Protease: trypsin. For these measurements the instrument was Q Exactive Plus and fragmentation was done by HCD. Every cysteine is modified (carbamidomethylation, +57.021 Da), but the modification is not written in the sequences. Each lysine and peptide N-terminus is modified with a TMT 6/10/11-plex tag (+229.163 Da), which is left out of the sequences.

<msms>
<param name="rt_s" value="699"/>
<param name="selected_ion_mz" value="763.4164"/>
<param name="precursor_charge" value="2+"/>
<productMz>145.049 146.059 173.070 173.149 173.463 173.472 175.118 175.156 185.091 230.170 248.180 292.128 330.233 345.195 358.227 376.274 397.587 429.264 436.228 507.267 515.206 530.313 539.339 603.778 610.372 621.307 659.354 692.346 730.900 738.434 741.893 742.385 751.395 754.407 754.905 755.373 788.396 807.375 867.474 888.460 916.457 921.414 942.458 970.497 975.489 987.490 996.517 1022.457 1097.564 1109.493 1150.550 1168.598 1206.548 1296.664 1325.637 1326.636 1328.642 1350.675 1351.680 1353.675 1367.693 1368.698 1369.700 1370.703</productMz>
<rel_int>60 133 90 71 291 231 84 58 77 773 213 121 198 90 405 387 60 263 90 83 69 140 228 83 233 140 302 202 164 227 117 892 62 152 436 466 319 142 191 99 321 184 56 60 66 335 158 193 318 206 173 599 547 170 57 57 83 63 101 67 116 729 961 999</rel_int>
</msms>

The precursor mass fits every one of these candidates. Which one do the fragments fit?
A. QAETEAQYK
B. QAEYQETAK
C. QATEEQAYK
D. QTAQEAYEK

QATEEQAYK, labeled C.

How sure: very strong, 99%
Explained peaks: 376.274 is y1; 539.339 is y2; 610.372 is y3; 738.434 is y4; 867.474 is y5; 996.517 is y6; 1097.564 is y7; 1168.598 is y8; 358.227 is b1; 429.264 is b2; 530.313 is b3; 659.354 is b4; 788.396 is b5; 916.457 is b6; 987.490 is b7; 1150.550 is b8; 330.233 is a1; 888.460 is a6; 754.407 is parent-H2O^2; 754.905 is parent-NH3^2; 230.170 is cleaved tag